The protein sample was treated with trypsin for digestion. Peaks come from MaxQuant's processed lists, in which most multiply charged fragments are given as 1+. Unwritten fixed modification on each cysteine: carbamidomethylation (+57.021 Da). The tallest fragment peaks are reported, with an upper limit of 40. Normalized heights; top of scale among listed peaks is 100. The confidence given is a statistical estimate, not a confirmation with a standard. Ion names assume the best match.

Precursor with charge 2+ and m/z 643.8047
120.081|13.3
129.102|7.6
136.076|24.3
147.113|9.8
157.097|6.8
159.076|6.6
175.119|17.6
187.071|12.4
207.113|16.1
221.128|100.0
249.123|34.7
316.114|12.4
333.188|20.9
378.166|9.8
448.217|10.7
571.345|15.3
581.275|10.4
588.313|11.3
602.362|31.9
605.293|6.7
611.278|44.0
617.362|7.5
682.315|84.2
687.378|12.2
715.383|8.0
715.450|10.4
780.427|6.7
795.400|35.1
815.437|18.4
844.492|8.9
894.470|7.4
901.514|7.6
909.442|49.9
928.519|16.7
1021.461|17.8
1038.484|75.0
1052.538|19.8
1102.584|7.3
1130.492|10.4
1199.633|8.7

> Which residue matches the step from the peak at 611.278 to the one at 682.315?
Subtraction gives 71.037, which matches the residue mass of alanine (A) (71.037).

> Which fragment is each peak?
175.119 → y1
333.188 → y3
448.217 → y4
611.278 → y5
682.315 → y6
795.400 → y7
909.442 → y8
1038.484 → y9
249.123 → b2
378.166 → b3
605.293 → b5
1021.461 → y9-NH3
221.128 → a2
159.076 → internal AS
187.071 → internal DA
120.081 → imm(F)
136.076 → imm(Y)

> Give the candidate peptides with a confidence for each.
1. TFENLAYDASR 99%

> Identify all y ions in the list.
y1, y3, y4, y5, y6, y7, y8 and y9.

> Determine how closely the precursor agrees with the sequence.
The computed m/z is 643.8042; the error is therefore +0.8 ppm.

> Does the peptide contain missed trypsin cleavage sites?
Missed sites: 0.